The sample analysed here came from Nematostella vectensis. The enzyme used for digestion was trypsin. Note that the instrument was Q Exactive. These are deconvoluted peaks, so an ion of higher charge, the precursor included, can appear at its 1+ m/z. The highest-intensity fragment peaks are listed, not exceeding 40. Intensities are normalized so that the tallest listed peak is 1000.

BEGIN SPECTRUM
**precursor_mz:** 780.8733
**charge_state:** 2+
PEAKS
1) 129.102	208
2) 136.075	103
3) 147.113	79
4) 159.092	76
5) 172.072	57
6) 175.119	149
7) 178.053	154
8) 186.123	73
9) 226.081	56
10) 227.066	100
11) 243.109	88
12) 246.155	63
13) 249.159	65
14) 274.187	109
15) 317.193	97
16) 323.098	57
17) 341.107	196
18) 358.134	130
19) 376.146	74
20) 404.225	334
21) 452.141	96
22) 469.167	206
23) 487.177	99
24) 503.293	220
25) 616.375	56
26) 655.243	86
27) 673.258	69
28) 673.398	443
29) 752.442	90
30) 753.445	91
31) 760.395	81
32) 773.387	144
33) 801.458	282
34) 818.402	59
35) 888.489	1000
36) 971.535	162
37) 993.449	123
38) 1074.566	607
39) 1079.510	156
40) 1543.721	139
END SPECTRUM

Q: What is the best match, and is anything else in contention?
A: EDNQWSQGLVSAAR
Confidence: 99%

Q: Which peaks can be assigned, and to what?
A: y1 (175.119), y2 (246.155), y3 (317.193), y4 (404.225), y5 (503.293), y6 (616.375), y7 (673.398), y8 (801.458), y9 (888.489), y10 (1074.566), b4 (487.177), b5 (673.258), b2-H2O (227.066), b3-H2O (341.107), b4-H2O (469.167), b5-H2O (655.243), int NQ (243.109), int DNQ (358.134), imm(W) (159.092)

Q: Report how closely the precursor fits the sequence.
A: The computed m/z is 780.8737; the error is therefore -0.5 ppm.

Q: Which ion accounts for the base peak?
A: m/z 888.489 is assigned as y9, that is, the last 9 residues (SQGLVSAAR), charge 1+.

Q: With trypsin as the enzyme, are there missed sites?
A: Zero missed sites.